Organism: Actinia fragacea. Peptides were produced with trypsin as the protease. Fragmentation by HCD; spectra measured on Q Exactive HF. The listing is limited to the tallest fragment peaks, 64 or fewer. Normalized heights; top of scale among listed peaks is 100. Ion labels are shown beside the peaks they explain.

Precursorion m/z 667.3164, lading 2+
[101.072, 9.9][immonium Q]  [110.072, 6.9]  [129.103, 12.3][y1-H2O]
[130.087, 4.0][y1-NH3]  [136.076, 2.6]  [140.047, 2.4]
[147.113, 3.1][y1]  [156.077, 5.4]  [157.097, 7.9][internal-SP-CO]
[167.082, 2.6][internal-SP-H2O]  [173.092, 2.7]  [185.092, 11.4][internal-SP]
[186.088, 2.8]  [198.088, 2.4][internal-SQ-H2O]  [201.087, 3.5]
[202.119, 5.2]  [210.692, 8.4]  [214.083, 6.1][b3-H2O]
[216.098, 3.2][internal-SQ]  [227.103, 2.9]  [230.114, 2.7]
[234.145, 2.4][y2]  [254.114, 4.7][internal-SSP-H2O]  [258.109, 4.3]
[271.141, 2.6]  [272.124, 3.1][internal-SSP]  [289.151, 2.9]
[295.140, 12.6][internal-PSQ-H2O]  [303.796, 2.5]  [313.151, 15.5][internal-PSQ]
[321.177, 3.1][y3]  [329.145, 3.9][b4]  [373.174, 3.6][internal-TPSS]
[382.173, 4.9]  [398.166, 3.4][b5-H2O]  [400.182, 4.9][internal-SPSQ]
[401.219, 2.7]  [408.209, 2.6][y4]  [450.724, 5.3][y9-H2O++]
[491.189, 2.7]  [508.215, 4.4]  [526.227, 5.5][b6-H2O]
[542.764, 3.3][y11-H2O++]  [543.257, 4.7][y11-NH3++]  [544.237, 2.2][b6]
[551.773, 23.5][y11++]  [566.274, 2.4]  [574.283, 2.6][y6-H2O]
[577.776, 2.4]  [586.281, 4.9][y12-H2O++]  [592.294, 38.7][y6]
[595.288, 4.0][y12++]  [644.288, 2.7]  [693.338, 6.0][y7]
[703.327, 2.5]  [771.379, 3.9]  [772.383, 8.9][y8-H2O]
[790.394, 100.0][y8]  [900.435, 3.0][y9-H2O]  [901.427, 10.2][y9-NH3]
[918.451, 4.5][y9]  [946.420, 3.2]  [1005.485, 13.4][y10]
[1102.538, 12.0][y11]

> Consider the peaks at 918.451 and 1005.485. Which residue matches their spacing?
With a residue mass of 87.032, serine (S) matches the gap of 87.034.

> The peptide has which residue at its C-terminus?
It is lysine (K).

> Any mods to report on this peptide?
Negative.

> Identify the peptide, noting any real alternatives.
GSSPSQPTPSSSSK (confidence 99%)

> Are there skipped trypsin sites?
Count: 0.

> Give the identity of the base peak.
m/z 790.394 is assigned as y8, that is, the last 8 residues (PTPSSSSK), charge 1+.